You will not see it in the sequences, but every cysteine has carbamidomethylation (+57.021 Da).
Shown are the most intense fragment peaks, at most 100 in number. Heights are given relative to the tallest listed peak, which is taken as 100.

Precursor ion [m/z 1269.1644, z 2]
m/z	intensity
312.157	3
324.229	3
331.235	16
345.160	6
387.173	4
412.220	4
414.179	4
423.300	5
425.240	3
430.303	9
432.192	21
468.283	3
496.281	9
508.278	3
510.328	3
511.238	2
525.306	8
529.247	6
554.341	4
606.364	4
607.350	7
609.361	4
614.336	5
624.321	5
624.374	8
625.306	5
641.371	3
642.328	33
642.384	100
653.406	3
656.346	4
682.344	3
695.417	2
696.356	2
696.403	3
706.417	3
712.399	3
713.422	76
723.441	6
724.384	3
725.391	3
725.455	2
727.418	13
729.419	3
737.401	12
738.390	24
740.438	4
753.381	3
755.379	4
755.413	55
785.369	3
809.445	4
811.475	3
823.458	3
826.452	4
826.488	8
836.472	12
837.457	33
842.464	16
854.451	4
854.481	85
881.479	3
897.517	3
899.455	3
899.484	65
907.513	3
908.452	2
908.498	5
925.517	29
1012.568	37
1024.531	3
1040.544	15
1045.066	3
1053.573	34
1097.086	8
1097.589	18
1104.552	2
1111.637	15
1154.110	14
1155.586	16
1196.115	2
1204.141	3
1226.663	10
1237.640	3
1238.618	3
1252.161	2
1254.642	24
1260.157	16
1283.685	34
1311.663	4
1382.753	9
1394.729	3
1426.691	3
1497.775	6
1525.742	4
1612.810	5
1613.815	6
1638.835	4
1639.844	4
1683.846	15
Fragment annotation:
- y3, 331.235
- y4, 430.303
- y6, 642.384
- y7, 713.422
- y8, 842.464
- y9, 899.484
- y10, 1012.568
- y21^2, 1053.573
- y22^2, 1097.086
- y23^2, 1154.110
- b3, 345.160
- b4, 432.192
- b5, 529.247
- b6, 642.328
- b7, 755.413
- b16, 1638.835
- y6-H2O, 624.374
- y7-H2O, 695.417
- y9-H2O, 881.479
- y21-NH3^2, 1045.066
- b4-H2O, 414.179
- b5-H2O, 511.238
- b6-H2O, 624.321
- b6-NH3, 625.306
- b7-H2O, 737.401
- b7-NH3, 738.390
- a6, 614.336
- a7, 727.418
- parent-H2O^2, 1260.157
- internal PDV, 312.157
- internal PIL, 324.229
- internal NSPI, 412.220
- internal PDVL, 425.240
- internal PDVLA, 496.281
- y22^2 iso1, 1097.589
- b16 iso1, 1639.844
Putative IDs: {"MVNSPILIADN[Deamidated]AGDILGEAPDVLAK": 0.90}
Modifications: deamidation on N11; Calculated mass: 2536.3095 Da; Precursor mass error: +1.9 ppm; Cleavages seen: 13 of 24; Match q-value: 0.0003; Observed mass: 2536.314 Da

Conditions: Origin (species): Adineta vaga. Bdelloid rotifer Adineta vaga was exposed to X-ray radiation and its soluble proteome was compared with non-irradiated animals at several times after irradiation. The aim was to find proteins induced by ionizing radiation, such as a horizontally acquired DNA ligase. Sample conditions: material: whole animal soluble protein extract. The peptides come from proteins digested with trypsin. Measurements were performed with timsTOF Pro as the instrument.